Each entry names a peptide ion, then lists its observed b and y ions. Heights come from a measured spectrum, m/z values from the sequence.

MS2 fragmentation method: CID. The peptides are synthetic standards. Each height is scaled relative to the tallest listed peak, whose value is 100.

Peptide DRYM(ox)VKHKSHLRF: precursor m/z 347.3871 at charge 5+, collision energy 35
136.571 27 b(2)++
166.086 11 y(1)
191.448 1 y(4)+++
218.103 16 b(3)++
218.139 16 y(3)++
220.459 1 y(5)+++
263.157 12 y(6)+++
270.471 14 b(6)+++
272.135 27 b(2)
286.669 11 y(4)++
291.621 6 b(4)++
308.844 18 y(7)+++
316.157 42 b(7)+++
322.187 33 y(2)
330.185 22 y(5)++
351.542 4 y(8)+++
358.855 10 b(8)+++
387.866 6 b(9)+++
394.232 45 y(6)++
405.202 32 b(6)++
433.552 100 b(10)+++
433.577 100 y(10)+++
435.199 64 b(3)
435.271 64 y(3)
462.762 50 y(7)++
471.247 1 b(11)+++
473.732 4 b(7)++
487.931 23 y(11)+++
523.281 2 b(12)+++
526.809 7 y(8)++
537.779 1 b(8)++
572.330 5 y(4)
576.343 4 y(9)++
581.295 1 b(9)++
582.234 4 b(4)
659.362 9 y(5)
681.302 2 b(5)
787.457 1 y(6)
809.397 1 b(6)
809.443 1 y(12)++
924.516 1 y(7)
946.456 1 b(7)

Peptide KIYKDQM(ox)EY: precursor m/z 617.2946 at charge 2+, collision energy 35
182.081 2 y(1)
242.186 11 b(2)
267.176 1 b(4)++
311.124 7 y(2)
405.250 23 b(3)
415.173 1 y(6)++
458.159 12 y(3)
462.236 8 b(7)++
496.705 1 y(7)++
526.758 56 b(8)++
533.345 24 b(4)
553.247 3 y(8)++
586.218 75 y(4)
648.372 34 b(5)
701.245 9 y(5)
776.430 14 b(6)
829.340 25 y(6)
923.466 22 b(7)
992.403 100 y(7)
1052.508 3 b(8)
1105.487 64 y(8)

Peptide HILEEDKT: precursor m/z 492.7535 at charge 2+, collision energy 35
248.160 12 y(2)
251.150 59 b(2)
311.140 1 y(5)++
311.663 1 b(5)++
363.187 26 y(3)
364.234 15 b(3)
369.177 1 b(6)++
424.224 26 y(7)++
433.224 9 b(7)++
621.273 8 y(5)
622.320 64 b(5)
734.357 100 y(6)
737.346 89 b(6)
847.441 21 y(7)
865.441 32 b(7)

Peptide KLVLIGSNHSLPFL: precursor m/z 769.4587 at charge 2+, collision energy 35
242.186 1 b(2)
279.170 4 y(2)
341.255 2 b(3)
356.242 1 b(7)++
376.223 40 y(3)
413.263 1 b(8)++
414.224 1 y(7)++
454.339 4 b(4)
457.740 1 y(8)++
481.793 1 b(9)++
486.251 1 y(9)++
489.307 4 y(4)
525.309 2 b(10)++
567.423 18 b(5)
576.339 1 y(5)
581.851 7 b(11)++
599.335 1 y(11)++
624.444 2 b(6)
630.377 8 b(12)++
648.869 1 y(12)++
703.911 33 b(13)++
711.476 2 b(7)
713.398 4 y(6)
825.519 1 b(8)
827.441 1 y(7)
914.473 3 y(8)
962.578 5 b(9)
971.495 22 y(9)
1049.610 6 b(10)
1084.579 9 y(10)
1162.694 100 b(11)
1197.663 8 y(11)
1259.747 1 b(12)
1296.731 4 y(12)
1406.815 1 b(13)
1409.815 2 y(13)

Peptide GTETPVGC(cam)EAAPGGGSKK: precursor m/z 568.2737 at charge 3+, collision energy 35
159.076 1 b(2)
238.645 1 y(5)++
275.208 1 y(2)
288.119 2 b(3)
315.682 5 y(7)++
351.201 1 y(8)++
362.240 1 y(3)
386.719 1 y(9)++
389.167 11 b(4)
419.261 1 y(4)
451.241 1 y(10)++
476.283 1 y(5)
486.219 1 b(5)
531.256 1 y(11)++
533.304 1 y(6)
559.767 9 y(12)++
585.288 1 b(6)
609.301 3 y(13)++
630.357 8 y(7)
642.309 1 b(7)
657.827 100 y(14)++
701.394 1 y(8)
708.351 53 y(15)++
772.872 58 y(16)++
778.854 1 b(17)++
802.340 1 b(8)
823.396 1 y(17)++
901.474 1 y(10)
931.383 1 b(9)
1002.420 1 b(10)
1061.504 1 y(11)
1073.457 1 b(11)
1118.526 1 y(12)
1217.594 1 y(13)
1428.606 1 b(16)

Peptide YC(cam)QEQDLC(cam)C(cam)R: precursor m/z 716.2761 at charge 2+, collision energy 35
324.101 41 b(2)
335.150 28 y(2)
362.149 1 y(5)++
426.179 1 y(6)++
452.160 14 b(3)
490.700 1 y(7)++
495.180 100 y(3)
554.729 11 y(8)++
581.202 35 b(4)
608.264 51 y(4)
634.744 25 y(9)++
709.261 8 b(5)
723.291 47 y(5)
824.288 22 b(6)
851.350 60 y(6)
937.372 29 b(7)
980.392 58 y(7)
1097.403 13 b(8)
1108.451 90 y(8)
1257.433 4 b(9)
1268.482 1 y(9)

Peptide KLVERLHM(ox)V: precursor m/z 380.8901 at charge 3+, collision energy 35
118.086 1 y(1)
171.131 1 b(3)++
242.186 1 b(2)
258.136 1 y(4)++
265.122 17 y(2)
313.703 1 b(5)++
336.187 38 y(5)++
341.255 1 b(3)
400.708 3 y(6)++
402.181 1 y(3)
438.774 37 b(7)++
450.242 38 y(7)++
470.297 1 b(4)
506.784 100 y(8)++
512.292 45 b(8)++
515.265 1 y(4)
626.398 1 b(5)
671.366 1 y(5)
739.482 1 b(6)
800.408 1 y(6)
876.541 1 b(7)
899.477 1 y(7)

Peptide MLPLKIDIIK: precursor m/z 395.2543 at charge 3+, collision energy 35
147.113 1 y(1)
187.144 1 y(3)++
244.658 1 y(4)++
245.132 10 b(2)
260.197 1 y(2)
292.185 1 b(5)++
301.200 1 y(5)++
342.185 1 b(3)
365.247 1 y(6)++
373.281 1 y(3)
406.241 1 b(7)++
421.789 1 y(7)++
455.269 1 b(4)
462.783 1 b(8)++
470.315 100 y(8)++
488.308 1 y(4)
519.325 1 b(9)++
526.858 4 y(9)++
583.364 1 b(5)
601.392 1 y(5)
696.448 1 b(6)
729.487 1 y(6)
811.475 1 b(7)
924.559 1 b(8)

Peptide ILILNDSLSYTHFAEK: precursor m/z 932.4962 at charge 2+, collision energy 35
276.155 1 y(2)
340.259 13 b(3)
347.193 7 y(3)
453.344 5 b(4)
494.261 15 y(4)
548.277 1 y(9)++
567.386 3 b(5)
631.320 19 y(5)
649.307 1 y(11)++
682.413 20 b(6)
706.328 17 y(12)++
732.367 41 y(6)
759.404 1 b(13)++
762.870 63 y(13)++
769.445 10 b(7)
819.412 85 y(14)++
859.443 8 b(15)++
875.954 19 y(15)++
882.529 9 b(8)
895.431 47 y(7)
969.562 6 b(9)
982.463 100 y(8)
1095.547 27 y(9)
1132.625 5 b(10)
1182.579 66 y(10)
1233.672 3 b(11)
1297.606 33 y(11)
1370.731 12 b(12)
1411.649 62 y(12)
1517.800 14 b(13)
1524.733 25 y(13)
1588.837 9 b(14)
1637.817 7 y(14)
1717.880 11 b(15)

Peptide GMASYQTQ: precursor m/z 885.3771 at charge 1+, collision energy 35
248.124 1 y(2)
260.106 1 b(3)
347.138 3 b(4)
376.183 21 y(3)
510.202 16 b(5)
539.246 18 y(4)
626.278 20 y(5)
638.260 56 b(6)
697.315 24 y(6)
739.308 100 b(7)
828.356 1 y(7)

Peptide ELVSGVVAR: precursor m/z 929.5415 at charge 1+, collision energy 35
342.202 3 b(3)
345.224 3 y(3)
429.234 1 b(4)
444.293 4 y(4)
486.256 18 b(5)
501.314 11 y(5)
585.324 25 b(6)
588.346 10 y(6)
684.393 10 b(7)
687.415 8 y(7)
755.430 4 b(8)
800.499 100 y(8)

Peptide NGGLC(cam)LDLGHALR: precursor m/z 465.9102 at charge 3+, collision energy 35
172.072 6 b(2)
175.119 5 y(1)
180.124 1 y(3)++
229.093 24 b(3)
248.653 3 y(4)++
277.164 8 y(5)++
288.203 8 y(2)
333.706 27 y(6)++
342.177 18 b(4)
359.240 4 y(3)
391.219 45 y(7)++
447.761 99 y(8)++
496.299 6 y(4)
502.208 12 b(5)
519.245 9 b(10)++
527.777 100 y(9)++
553.320 10 y(5)
584.319 38 y(10)++
611.306 13 b(12)++
612.830 64 y(11)++
615.292 6 b(6)
666.405 1 y(6)
730.319 5 b(7)
781.432 2 y(7)
843.403 1 b(8)
894.516 1 y(8)

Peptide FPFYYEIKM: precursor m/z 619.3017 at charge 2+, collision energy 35
245.128 16 b(2)
278.153 16 y(2)
342.175 1 y(5)++
391.237 30 y(3)
392.197 13 b(3)
423.707 1 y(6)++
497.241 11 y(7)++
520.280 7 y(4)
544.776 3 b(8)++
545.768 100 y(8)++
555.260 8 b(4)
683.343 34 y(5)
718.324 5 b(5)
846.407 31 y(6)
847.366 52 b(6)
960.450 58 b(7)
993.475 48 y(7)
1088.545 16 b(8)
1090.528 11 y(8)